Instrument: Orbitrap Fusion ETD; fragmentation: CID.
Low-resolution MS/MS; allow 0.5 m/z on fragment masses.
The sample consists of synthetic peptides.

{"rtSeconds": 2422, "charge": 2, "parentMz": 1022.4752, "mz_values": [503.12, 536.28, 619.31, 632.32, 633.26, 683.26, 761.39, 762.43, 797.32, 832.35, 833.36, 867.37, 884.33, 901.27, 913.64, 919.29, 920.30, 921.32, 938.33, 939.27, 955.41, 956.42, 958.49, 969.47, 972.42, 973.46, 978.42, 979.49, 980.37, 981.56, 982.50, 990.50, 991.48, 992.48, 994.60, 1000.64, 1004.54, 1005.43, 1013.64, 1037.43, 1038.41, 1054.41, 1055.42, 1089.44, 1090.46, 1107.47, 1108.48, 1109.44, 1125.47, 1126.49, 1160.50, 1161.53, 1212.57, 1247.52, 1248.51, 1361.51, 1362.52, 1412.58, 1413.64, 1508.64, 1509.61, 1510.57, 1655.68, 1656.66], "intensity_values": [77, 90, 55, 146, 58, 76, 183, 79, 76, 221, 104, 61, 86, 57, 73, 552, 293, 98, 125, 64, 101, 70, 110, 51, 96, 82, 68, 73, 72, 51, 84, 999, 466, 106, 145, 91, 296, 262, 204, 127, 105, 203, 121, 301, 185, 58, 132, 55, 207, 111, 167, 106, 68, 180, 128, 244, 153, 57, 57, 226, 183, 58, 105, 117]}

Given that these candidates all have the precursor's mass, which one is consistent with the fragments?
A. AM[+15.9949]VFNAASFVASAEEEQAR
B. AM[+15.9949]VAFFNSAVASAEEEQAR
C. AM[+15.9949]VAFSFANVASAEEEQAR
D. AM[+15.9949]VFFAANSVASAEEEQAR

The answer is AM[+15.9949]VAFFNSAVASAEEEQAR, option B. Match counts for b and y ions: 13 for A, 22 for B, 16 for C and 15 for D.

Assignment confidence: 99%
Peak identities: y4 503.12 | y5 632.32 | y6 761.39 | y7 832.35 | y8 919.29 | y9 990.50 | y10 1089.44 | y11 1160.50 | y12 1247.52 | y13 1361.51 | y14 1508.64 | y15 1655.68 | y17²⁺ 913.64 | b5 536.28 | b6 683.26 | b7 797.32 | b8 884.33 | b9 955.41 | b10 1054.41 | b11 1125.47 | b12 1212.57 | b14 1412.58 | y8-H2O 901.27 | y9-H2O 972.42 | b8-NH3 867.37 | b9-NH3 938.33 | b10-NH3 1037.43 | b11-H2O 1107.47 | b11-NH3 1108.48 | precursor-H2O²⁺ 1013.64 | y5 isotope 633.26 | y6 isotope 762.43 | y7 isotope 833.36 | y8 isotope 920.30 | b9-NH3 isotope 939.27 | b9 isotope 956.42 | y9 isotope 991.48 | b10-NH3 isotope 1038.41 | b10 isotope 1055.42 | y10 isotope 1090.46 | b11-NH3 isotope 1109.44 | b11 isotope 1126.49 | y11 isotope 1161.53 | y12 isotope 1248.51 | y13 isotope 1362.52 | b14 isotope 1413.64 | y14 isotope 1509.61 | y15 isotope 1656.66